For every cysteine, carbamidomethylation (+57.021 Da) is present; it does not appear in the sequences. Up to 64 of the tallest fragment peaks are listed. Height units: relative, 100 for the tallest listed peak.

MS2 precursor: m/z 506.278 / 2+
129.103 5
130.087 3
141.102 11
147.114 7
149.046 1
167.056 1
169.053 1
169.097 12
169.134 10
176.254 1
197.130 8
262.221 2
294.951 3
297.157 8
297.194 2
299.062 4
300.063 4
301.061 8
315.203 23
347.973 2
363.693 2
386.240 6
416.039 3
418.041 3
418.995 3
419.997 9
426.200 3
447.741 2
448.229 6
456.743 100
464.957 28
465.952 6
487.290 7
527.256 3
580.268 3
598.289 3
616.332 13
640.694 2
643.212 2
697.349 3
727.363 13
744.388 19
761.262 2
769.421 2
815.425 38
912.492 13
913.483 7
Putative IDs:
* VPAQETAPAK (very high, 99%)
PTMs: none
Molecular formula: C44H74N12O15
Precursor neutral mass: 1010.541 Da
Residues whose order the peaks leave open: P8-A9
Assigned peaks: 456.743 y9^2+, 815.425 y8, 315.203 y3, 744.388 y7, 727.363 y7-NH3, 912.492 y9, 616.332 y6, 169.097 internal-PA, 141.102 internal-PA-CO, 169.134 a2, 197.130 b2, 297.157 internal-PAQ, 487.290 y5, 147.114 y1, 386.240 y4, 448.229 y9-NH3^2+, 129.103 y1-H2O, 697.349 b7, 130.087 y1-NH3, 426.200 internal-PAQE, 447.741 y9-H2O^2+, 363.693 y7-H2O^2+, 297.194 y3-H2O

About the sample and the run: The sample was obtained from Homo sapiens. Which fragmentation method? HCD.